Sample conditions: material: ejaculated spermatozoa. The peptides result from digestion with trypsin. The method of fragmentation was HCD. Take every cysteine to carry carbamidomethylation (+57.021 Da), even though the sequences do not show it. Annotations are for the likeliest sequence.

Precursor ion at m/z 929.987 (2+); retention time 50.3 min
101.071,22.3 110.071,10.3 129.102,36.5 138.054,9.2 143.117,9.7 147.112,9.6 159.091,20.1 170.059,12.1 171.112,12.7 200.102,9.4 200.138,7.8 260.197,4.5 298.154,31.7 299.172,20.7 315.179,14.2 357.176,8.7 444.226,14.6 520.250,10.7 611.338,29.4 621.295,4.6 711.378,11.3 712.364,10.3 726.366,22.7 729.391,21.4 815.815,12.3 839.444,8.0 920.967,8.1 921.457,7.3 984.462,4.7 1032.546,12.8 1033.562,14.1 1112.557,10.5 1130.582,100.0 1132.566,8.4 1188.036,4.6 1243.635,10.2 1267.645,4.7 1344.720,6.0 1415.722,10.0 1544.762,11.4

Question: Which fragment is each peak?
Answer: 147.11 (y1), 260.20 (y2), 611.34 (y5), 726.37 (y6), 839.44 (y7), 1130.58 (y10), 1344.72 (y12), 315.18 (b2), 444.23 (b3), 729.39 (b6), 129.10 (y1-H2O), 1112.56 (y10-H2O), 298.15 (b2-NH3), 711.38 (b6-H2O), 712.36 (b6-NH3), 920.97 (prec-H2O++), 921.46 (prec-NH3++), 520.25 (PGHLN[+0.9840] internal), 110.07 (immonium H), 159.09 (immonium W)

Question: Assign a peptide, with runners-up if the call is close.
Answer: {"WKEATIPGHLN[+0.9840]SYTIK": "secure"}